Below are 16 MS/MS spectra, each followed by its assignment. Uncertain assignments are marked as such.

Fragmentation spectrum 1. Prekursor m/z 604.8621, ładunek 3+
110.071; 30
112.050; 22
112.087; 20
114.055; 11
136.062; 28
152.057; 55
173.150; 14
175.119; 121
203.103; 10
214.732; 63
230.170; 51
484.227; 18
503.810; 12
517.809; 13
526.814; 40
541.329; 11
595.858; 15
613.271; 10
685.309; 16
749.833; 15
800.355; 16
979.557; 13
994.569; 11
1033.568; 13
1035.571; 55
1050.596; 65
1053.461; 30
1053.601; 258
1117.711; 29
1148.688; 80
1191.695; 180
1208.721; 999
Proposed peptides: none found

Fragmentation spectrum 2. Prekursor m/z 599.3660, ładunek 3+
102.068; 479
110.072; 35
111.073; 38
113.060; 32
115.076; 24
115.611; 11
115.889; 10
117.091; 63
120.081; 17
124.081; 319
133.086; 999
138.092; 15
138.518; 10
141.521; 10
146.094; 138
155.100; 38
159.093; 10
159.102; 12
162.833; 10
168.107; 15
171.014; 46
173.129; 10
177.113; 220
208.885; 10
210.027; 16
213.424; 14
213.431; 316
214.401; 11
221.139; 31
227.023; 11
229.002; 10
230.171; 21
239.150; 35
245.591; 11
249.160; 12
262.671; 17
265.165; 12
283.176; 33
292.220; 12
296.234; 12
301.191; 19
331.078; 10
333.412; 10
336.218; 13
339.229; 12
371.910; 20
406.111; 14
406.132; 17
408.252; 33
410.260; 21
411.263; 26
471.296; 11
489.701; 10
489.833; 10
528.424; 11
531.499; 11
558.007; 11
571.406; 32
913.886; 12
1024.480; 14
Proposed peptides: unassigned

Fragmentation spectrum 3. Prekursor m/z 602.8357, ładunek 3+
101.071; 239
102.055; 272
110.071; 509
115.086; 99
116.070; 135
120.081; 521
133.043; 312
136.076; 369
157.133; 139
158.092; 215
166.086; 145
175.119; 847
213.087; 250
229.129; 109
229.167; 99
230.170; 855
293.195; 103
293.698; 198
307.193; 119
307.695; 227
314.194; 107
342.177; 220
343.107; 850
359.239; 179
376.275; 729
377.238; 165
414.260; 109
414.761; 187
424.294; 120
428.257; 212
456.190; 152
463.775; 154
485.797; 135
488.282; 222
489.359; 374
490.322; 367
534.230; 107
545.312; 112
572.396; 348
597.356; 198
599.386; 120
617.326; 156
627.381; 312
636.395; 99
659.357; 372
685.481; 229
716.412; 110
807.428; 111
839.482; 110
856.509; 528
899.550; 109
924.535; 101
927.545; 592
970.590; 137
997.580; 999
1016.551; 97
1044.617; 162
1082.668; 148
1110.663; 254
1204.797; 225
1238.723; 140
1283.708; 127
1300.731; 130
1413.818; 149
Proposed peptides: unknown

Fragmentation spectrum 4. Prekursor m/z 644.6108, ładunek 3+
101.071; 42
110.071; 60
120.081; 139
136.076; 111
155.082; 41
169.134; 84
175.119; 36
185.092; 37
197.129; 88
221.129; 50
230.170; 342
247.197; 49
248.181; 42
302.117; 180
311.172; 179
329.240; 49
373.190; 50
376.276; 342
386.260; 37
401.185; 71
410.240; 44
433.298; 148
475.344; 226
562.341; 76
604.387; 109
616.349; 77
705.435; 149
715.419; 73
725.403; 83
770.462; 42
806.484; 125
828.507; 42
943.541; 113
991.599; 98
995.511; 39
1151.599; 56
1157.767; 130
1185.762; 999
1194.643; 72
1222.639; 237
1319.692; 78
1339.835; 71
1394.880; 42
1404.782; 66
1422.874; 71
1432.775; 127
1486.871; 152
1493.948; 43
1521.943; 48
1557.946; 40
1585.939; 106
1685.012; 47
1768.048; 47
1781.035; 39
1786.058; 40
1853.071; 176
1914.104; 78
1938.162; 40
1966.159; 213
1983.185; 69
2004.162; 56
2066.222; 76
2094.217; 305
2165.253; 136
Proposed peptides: unassigned

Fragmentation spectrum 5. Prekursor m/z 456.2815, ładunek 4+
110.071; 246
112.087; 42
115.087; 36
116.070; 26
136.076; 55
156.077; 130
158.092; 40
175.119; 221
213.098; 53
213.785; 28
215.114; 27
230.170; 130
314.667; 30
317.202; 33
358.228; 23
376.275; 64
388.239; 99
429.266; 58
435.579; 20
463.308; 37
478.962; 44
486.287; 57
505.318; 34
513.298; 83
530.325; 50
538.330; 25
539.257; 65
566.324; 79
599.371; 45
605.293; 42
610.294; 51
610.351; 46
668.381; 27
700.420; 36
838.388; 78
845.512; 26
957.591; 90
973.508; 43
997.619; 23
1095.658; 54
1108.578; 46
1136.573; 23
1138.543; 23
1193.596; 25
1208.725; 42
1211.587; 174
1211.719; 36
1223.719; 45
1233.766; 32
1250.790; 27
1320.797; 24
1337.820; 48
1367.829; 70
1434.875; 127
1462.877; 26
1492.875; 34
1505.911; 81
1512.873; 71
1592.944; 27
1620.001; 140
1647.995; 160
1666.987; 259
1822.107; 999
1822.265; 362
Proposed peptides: none found

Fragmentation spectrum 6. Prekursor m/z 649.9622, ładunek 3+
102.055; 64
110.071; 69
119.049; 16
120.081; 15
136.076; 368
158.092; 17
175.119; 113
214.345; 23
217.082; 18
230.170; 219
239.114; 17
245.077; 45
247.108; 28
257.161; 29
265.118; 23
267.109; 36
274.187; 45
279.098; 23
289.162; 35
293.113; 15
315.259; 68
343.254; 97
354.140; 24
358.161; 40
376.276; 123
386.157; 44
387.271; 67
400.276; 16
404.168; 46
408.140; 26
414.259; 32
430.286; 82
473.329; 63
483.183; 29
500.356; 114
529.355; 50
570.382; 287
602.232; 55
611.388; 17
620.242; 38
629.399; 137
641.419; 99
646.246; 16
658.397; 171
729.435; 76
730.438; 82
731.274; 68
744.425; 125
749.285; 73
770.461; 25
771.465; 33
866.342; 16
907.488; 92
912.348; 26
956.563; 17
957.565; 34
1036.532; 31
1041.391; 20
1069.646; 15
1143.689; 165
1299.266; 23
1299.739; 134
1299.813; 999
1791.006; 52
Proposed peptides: no peptide assigned

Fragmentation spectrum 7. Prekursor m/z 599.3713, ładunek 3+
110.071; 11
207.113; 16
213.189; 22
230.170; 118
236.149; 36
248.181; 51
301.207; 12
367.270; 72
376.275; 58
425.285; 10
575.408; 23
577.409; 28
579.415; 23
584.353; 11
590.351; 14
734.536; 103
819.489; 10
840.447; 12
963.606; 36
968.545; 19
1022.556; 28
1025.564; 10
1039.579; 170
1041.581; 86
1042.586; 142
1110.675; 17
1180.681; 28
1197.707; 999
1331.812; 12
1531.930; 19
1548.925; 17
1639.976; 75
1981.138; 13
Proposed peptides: no confident match

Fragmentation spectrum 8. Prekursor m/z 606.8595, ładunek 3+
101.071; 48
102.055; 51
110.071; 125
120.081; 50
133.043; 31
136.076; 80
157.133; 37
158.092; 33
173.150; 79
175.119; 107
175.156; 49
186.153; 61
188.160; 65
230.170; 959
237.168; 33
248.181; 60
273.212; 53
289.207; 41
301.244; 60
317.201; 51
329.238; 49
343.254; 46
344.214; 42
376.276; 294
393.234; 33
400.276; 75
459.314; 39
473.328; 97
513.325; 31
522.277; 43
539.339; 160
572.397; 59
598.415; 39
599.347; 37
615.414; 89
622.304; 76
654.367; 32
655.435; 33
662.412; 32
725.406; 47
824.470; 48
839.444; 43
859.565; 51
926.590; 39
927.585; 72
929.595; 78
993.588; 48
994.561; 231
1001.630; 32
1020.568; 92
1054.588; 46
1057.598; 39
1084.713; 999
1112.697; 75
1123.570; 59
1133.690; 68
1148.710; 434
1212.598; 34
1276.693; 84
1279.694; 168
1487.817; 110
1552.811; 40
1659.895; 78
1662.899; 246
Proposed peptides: unidentified

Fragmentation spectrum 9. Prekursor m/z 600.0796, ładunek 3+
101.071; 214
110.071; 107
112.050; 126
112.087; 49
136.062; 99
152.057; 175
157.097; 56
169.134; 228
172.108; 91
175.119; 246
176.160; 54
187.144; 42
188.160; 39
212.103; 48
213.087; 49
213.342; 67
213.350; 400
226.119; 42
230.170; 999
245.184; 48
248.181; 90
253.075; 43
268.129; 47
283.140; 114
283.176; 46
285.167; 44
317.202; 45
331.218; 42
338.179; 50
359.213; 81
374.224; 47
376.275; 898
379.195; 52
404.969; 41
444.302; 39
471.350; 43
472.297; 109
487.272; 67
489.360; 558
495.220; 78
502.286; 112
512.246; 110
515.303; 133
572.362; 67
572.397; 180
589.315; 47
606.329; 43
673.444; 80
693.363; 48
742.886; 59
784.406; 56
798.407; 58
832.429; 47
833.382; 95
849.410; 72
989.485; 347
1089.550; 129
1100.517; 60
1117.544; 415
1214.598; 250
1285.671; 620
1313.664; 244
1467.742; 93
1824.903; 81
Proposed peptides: unassigned

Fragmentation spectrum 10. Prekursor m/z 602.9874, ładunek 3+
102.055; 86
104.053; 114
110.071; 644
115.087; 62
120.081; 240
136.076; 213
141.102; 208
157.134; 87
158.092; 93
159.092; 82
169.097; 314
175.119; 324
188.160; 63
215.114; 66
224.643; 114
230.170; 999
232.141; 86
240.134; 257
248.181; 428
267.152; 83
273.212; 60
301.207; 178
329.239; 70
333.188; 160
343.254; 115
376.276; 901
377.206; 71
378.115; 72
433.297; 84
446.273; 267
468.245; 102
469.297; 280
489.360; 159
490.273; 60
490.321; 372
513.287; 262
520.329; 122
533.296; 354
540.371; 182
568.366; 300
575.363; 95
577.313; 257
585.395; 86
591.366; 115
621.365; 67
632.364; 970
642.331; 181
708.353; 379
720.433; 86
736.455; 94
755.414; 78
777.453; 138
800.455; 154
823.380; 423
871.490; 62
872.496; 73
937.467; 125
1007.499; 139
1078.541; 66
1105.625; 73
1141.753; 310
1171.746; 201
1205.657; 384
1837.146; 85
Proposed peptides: {"(tmt)-M(ox)VGVPAALDMMLTGR": "99%"}
Matched peaks: intact tag at 230.170 | b4 at 632.364 | y7 at 823.380 | y6 at 708.353 | b3 at 533.296 | y1 at 175.119 | b4-CH4SO at 568.366 | b3-CH4SO at 469.297 | y4 at 446.273 | y5 at 577.313 | int. PAA at 240.134 | y3 at 333.188 | b6 at 800.455 | y9 at 1007.499 | Imm-M at 104.053 | int. PAALD at 468.245 | b6-CH4SO at 736.455 | y1-NH3 at 158.092 | y2 at 232.141 | int. DMM at 378.115 | b1 at 377.206 | y2-NH3 at 215.114 | y10 at 1078.541 | b7 at 871.490

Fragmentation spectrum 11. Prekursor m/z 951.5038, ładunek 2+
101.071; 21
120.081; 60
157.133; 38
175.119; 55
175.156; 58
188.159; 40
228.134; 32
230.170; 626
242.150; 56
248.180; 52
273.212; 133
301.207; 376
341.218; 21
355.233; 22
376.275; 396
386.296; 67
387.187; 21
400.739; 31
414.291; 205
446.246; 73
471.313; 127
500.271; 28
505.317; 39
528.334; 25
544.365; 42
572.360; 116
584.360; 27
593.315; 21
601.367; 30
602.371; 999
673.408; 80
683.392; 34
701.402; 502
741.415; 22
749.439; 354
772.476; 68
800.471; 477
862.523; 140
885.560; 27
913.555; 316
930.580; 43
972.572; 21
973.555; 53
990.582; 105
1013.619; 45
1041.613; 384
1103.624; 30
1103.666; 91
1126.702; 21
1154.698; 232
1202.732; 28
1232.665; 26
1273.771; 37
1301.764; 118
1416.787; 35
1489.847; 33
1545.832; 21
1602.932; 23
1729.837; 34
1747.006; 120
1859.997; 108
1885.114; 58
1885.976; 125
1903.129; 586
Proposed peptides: not identified

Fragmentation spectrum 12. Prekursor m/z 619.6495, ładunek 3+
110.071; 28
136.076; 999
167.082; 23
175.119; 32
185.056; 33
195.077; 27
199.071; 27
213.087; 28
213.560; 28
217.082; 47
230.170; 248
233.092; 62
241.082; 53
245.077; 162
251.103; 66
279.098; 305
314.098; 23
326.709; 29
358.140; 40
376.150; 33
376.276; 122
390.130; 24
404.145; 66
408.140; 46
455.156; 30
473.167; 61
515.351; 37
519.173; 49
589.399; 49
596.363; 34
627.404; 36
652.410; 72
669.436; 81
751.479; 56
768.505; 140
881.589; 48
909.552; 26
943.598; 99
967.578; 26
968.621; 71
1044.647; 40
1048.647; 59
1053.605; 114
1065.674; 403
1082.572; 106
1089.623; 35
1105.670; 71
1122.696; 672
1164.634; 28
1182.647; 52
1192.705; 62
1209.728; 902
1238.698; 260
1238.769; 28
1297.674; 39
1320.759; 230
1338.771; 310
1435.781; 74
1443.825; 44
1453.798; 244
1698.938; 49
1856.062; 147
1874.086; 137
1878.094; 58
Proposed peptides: unknown

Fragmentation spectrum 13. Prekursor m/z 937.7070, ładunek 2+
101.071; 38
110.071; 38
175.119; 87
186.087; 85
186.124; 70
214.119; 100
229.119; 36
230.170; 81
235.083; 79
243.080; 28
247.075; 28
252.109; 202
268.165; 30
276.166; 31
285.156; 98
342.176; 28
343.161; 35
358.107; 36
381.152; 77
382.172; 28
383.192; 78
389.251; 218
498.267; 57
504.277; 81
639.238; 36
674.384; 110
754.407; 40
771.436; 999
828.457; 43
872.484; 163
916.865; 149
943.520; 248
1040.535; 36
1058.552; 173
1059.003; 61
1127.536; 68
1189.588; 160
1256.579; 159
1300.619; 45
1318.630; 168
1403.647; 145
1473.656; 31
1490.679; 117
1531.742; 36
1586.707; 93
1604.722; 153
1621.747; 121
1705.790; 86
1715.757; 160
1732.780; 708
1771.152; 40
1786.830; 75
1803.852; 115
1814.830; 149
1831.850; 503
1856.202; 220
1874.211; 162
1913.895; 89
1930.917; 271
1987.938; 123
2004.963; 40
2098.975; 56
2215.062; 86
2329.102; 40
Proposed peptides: unassigned

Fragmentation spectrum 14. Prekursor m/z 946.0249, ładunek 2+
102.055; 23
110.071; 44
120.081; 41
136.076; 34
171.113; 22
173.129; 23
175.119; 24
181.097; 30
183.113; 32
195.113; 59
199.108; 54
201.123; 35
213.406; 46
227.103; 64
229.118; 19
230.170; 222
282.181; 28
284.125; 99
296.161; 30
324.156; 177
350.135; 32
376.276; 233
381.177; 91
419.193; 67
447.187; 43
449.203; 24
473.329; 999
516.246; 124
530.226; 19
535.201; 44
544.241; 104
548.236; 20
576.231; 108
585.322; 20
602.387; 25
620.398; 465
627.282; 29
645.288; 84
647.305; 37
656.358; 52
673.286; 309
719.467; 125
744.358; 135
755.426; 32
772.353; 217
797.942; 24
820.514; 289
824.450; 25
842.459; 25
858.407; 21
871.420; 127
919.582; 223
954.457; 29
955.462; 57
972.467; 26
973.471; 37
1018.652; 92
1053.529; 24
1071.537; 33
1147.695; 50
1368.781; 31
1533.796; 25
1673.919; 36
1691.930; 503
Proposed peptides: no peptide assigned

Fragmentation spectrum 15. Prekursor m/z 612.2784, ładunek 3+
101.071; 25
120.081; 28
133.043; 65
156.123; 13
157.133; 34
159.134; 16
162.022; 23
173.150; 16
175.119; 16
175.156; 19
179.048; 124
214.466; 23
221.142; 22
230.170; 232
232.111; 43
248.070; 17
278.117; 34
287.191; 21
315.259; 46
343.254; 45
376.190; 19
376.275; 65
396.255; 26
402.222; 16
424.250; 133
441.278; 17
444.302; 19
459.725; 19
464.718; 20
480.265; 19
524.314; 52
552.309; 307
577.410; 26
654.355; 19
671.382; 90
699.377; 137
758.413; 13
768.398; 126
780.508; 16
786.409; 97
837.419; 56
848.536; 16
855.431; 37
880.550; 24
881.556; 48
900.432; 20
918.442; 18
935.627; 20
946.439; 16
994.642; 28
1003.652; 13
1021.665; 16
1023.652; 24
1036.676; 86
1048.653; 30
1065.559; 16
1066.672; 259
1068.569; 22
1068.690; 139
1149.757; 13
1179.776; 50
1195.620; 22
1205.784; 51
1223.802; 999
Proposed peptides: none found

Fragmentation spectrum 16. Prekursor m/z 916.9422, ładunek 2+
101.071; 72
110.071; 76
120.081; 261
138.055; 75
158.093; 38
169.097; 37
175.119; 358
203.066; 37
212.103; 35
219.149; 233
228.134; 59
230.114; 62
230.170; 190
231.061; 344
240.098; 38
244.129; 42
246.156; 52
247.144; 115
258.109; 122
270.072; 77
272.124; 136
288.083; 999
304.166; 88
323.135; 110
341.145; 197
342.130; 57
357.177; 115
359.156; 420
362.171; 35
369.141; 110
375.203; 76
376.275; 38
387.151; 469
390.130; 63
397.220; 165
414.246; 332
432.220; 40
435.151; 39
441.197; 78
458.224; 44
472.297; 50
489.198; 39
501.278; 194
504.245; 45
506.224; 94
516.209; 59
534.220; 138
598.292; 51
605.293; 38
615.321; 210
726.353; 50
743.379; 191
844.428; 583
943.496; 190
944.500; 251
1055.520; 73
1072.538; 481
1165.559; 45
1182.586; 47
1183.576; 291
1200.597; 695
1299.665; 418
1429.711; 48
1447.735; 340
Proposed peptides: unidentified

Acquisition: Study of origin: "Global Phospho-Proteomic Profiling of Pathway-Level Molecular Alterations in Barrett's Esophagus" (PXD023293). Taxonomy: Homo sapiens. Digestion: trypsin. The experiment used Q Exactive HF-X as its mass spectrometer. The software merged each recognised isotope cluster into one peak at charge 1.